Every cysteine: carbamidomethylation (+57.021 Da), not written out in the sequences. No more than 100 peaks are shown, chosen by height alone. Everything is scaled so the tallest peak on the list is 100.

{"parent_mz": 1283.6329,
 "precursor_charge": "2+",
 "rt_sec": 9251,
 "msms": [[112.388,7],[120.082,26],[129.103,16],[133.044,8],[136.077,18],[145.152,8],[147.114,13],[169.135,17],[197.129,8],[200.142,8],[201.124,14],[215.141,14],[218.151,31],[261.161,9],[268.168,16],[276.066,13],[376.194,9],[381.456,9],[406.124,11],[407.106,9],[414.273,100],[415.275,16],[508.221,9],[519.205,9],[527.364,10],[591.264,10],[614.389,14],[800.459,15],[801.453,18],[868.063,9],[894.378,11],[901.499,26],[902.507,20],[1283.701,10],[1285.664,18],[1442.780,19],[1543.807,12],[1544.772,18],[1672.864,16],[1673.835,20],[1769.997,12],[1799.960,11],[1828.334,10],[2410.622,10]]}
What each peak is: 147.114 (y1 +K); 218.151 (y2 +A); 414.273 (y4 +PV); 527.364 (y5 +L); 614.389 (y6 +S); 800.459 (y8 +GE); 901.499 (y9 +T); 1442.780 (y14); 1543.807 (y15 +T); 1672.864 (y16 +E); 261.161 (b2 +LF); 376.194 (b3 +D); 894.378 (b7); 129.103 (y1-H2O); 200.142 (y2-H2O); 201.124 (y2-NH3); 169.135 (internal PV-CO); 197.129 (internal PV); 215.141 (internal LT); 268.168 (internal PVA); 276.066 (internal DC); 406.124 (internal CMN); 407.106 (internal DCM); 519.205 (internal CMNL); 120.082 (imm(F)); 133.044 (imm(C(cam))); 415.275 (y4 iso1); 902.507 (y9 iso1)
Assignment: LFDCMNLETDEALLTGESLPVAK
Estimated probability: 0.99
PTMs: only the fixed ones | Precursor mass error: +6.6 ppm | Explained intensity: 71% | Bonds covered: 12 of 22 | Precursor neutral mass: 2565.251 Da | Order not shown by the fragments: L1-F2, C4-L7, D10-L14, G16-E17, P20-V21

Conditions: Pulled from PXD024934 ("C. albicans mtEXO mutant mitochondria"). Organism: Candida albicans. The sample: material: isolated mitochondria; extract: FASP trypsin digest. Digest: trypsin. How were the spectra acquired? On LTQ Orbitrap Elite, using HCD.